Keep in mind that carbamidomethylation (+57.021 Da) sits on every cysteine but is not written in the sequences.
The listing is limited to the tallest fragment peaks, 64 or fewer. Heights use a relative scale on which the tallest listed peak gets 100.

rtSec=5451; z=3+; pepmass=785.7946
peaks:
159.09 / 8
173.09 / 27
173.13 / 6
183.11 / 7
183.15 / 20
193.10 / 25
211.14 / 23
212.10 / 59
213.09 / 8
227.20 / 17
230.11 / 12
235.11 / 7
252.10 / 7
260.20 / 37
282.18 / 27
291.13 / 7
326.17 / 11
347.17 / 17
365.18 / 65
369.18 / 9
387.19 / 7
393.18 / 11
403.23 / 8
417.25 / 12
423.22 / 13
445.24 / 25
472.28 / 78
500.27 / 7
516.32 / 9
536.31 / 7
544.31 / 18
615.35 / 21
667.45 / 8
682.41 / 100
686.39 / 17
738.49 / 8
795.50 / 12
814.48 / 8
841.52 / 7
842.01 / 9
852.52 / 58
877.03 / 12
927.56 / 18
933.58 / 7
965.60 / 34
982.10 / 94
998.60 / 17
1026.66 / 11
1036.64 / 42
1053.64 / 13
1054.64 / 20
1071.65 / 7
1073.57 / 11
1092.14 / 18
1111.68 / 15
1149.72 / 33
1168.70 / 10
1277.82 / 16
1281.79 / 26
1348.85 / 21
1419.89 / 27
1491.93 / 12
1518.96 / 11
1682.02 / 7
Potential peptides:
* ATGYPLAYVAAKLALGLPLPDIK, 0.99
Chemical formula: C113H183N25O29
Calculated mass: 2354.3614 Da
Error: +0.3 ppm
Protein's organism: Drosophila melanogaster
Measured neutral mass: 2354.362 Da
Order not shown by the fragments: A1-T2, P18-L19, P20-D21, I22-K23
Fragment assignments: 173.09 [b2] | 183.15 [PL-CO internal] | 211.14 [PL internal] | 212.10 [b3-H2O] | 213.09 [PD internal] | 230.11 [b3] | 235.11 [AY internal] | 260.20 [y2] | 282.18 [PLA internal] | 326.17 [LPD internal] | 365.18 [a4] | 393.18 [b4] | 423.22 [PLPD internal] | 445.24 [YPLA internal] | 472.28 [y4] | 536.31 [PLPDI internal] | 544.31 [PLAYV internal] | 615.35 [PLAYVA internal] | 682.41 [y6] | 795.50 [y7] | 841.52 [y16^2] | 842.01 [y16^2 13C] | 852.52 [y8] | 877.03 [y17^2] | 933.58 [y18^2] | 965.60 [y9] | 982.10 [y19^2] | 1036.64 [y10] | 1092.14 [y21^2] | 1149.72 [y11] | 1277.82 [y12] | 1348.85 [y13] | 1419.89 [y14] | 1518.96 [y15] | 1682.02 [y16]

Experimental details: This one is from Drosophila melanogaster. Sample details: material: ovary; genotype: transgenic Zucchini-TurboID; treatment: bait: Zucchini-TurboID; extract: streptavidin-enriched biotinylated peptides. Peptides were generated by digestion with trypsin. Spectra were acquired by HCD fragmentation; the instrument was Orbitrap Eclipse.